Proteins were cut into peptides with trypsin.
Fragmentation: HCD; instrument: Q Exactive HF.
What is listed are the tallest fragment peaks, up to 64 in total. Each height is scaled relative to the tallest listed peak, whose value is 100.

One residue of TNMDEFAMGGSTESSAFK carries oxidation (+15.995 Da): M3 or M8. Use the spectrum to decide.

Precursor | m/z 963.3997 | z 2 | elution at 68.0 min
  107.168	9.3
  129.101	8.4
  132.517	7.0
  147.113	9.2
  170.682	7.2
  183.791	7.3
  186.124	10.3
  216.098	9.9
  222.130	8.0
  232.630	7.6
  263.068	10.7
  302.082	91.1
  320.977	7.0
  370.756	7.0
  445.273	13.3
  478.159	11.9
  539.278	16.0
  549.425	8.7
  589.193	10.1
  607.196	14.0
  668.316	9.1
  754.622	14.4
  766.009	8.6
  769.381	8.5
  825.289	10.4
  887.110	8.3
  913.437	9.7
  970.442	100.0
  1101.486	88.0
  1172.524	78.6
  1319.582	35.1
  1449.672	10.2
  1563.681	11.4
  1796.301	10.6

The signal assigned to y11 at 1101.486, y12 at 1172.524 and y13 at 1319.582 is compatible with M3 and not with M8. The location is M3: TNM(+15.99)DEFAMGGSTESSAFK.

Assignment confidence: secure, 99%
Peak annotations:
- y1-H2O, 129.101
- y1, 147.113
- b2, 216.098
- internal-M(+15.99)D, 263.068
- b4, 478.159
- y5, 539.278
- b5-H2O, 589.193
- b5, 607.196
- y6, 668.316
- y7, 769.381
- y9, 913.437
- y10, 970.442
- y11, 1101.486
- y12, 1172.524
- y13, 1319.582
- y15, 1563.681